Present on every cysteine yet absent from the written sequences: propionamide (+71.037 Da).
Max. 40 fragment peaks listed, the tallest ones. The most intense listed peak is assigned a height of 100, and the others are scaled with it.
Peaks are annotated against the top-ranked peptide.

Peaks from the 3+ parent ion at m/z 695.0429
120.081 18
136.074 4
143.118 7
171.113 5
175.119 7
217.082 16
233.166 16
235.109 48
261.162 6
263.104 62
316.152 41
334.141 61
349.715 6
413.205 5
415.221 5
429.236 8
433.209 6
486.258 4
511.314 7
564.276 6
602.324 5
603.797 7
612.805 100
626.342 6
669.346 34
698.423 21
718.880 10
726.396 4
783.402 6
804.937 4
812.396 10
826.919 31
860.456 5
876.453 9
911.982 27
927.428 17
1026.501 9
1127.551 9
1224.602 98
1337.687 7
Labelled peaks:
- y16^2, 911.98
- y6, 698.42
- imm F, 120.08
- a2, 233.17
- y1, 175.12
- y6^2, 349.72
- b2, 261.16
- y12^2, 726.40
Assignment: FLSQGVHMKEDIPEILAR (prob. 0.60)
Observed mass: 2082.107 Da

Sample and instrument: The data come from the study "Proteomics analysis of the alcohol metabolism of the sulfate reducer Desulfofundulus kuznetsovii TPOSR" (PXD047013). The sample was prepared from Desulfofundulus sp. TPOSR. Sample conditions: strain: TPOSR (DSM 110707); genome: GCF_011393055.1; material: cells; treatment: lactate (20 mM) as electron donor; time: mid-exponential phase. Proteolysis: trypsin. Spectra from Orbitrap Exploris 480, fragmentation method HCD.